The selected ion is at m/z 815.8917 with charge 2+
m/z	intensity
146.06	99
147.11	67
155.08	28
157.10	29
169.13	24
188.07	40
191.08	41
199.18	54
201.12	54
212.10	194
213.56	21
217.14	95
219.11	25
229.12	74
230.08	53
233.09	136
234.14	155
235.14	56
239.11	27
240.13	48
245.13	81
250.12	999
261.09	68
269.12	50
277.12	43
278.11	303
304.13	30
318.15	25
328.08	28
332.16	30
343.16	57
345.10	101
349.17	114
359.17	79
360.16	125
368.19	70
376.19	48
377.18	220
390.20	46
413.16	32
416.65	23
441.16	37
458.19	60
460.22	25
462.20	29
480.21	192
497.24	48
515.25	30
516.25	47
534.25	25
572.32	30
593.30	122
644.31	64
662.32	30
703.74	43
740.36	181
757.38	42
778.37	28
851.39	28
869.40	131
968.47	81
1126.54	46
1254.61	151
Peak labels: 147.11 y1; 234.14 y2; 349.17 y3; 480.21 y4; 593.30 y5; 740.36 y6; 869.40 y7; 968.47 y8; 1126.54 y10; 1254.61 y12; 278.11 b2; 377.18 b3; 462.20 y4-H2O; 851.39 y7-H2O; 261.09 b2-NH3; 359.17 b3-H2O; 360.16 b3-NH3; 250.12 a2; 157.10 internal VG; 201.12 internal TV; 217.14 internal IM-CO; 229.12 internal VE; 245.13 internal IM; 277.12 internal EF; 390.20 internal EFI
Leading candidate: NYVGAGTVEFIMDSK
How sure: 99%
Source protein: Methylcrotonoyl-CoA carboxylase subunit alpha, mitochondrial (MCCC1, Q96RQ3); Location: 314-328; Species: Homo sapiens

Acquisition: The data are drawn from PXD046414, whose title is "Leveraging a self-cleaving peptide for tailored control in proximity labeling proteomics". The sample is from Homo sapiens. Sample conditions: material: cells; extract: streptavidin pull-down of biotinylated proteins. enzyme=trypsin. Spectrometer: Q Exactive HF. Fragment m/z values are singly charged equivalents where a charge could be assigned, and as recorded otherwise.